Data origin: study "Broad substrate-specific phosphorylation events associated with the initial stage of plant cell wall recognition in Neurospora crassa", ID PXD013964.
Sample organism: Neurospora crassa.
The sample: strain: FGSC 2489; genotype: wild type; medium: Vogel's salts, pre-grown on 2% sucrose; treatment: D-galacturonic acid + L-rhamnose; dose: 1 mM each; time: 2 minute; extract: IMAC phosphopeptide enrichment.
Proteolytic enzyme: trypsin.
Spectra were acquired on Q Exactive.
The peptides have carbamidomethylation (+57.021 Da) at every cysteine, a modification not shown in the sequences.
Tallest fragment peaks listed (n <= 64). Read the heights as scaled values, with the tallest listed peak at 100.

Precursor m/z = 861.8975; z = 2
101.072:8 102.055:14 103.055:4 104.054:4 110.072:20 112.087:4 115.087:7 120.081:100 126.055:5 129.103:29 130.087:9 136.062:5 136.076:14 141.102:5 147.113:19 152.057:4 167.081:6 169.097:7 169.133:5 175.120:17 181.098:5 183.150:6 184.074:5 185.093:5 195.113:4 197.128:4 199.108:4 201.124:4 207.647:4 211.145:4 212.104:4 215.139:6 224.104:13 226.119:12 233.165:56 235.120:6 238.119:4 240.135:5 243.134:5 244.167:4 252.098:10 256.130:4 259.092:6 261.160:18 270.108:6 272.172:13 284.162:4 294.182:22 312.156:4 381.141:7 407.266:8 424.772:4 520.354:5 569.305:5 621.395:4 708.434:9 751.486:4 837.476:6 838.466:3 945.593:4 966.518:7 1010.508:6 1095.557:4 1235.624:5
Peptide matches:
#1 FLES[Phospho]AEEESTLLFK (99%)
Modified residues: phosphorylation on S4
Cleavages seen: 10 of 13
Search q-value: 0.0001
Protein: Spindle pole body-associated protein cut12 domain-containing protein (NCU01186, Q1K850)
Order taken from the database: F1-L2, E3-A5
What each peak is: Imm-E (102.055), Imm-F (120.081), y1-H2O+ (129.103), y1-NH3+ (130.087), y1+ (147.113), int. TL-H2O (197.128), int. TL (215.139), a2+ (233.165), int. LE (243.134), int. EE (259.092), b2+ (261.160), y2+ (294.182), y3+ (407.266), y4+ (520.354), y5+ (621.395), y6+ (708.434), y7+ (837.476), y8+ (966.518), y9+ (1095.557), y11-H3PO4+ (1235.624)